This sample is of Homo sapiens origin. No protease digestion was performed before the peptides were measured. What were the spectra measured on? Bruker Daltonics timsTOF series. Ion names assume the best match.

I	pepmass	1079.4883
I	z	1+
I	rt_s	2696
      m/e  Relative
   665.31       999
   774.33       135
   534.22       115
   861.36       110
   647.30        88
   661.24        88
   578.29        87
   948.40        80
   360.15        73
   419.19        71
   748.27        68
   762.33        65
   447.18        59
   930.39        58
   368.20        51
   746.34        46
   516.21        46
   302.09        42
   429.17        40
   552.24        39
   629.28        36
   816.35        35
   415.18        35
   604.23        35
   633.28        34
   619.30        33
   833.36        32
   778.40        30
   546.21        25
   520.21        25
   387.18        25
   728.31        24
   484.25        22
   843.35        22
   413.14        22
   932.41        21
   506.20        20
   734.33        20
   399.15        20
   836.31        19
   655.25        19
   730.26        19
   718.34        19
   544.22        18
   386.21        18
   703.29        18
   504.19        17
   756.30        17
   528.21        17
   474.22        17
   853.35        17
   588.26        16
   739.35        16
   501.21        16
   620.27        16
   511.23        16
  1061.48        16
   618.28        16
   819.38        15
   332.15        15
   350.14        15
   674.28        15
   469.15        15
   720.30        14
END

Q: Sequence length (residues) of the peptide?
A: Residues: 10.

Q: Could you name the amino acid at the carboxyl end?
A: The residue is leucine or isoleucine (L/I).

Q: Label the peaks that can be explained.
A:
mz,ion
665.31,y6
774.33,b7
534.22,int(PDFSS)
861.36,b8
647.30,y6-H2O
948.40,b9
360.15,int(PDF)
447.18,int(PDFS)
930.39,b9-H2O
746.34,a7
302.09,b3
415.18,b4
833.36,a8
778.40,y7
843.35,b8-H2O
756.30,b7-H2O
1061.48,prec-H2O
350.14,int(DFS)

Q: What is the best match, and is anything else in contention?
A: GEDIPDFSSL
Estimated confidence: 99%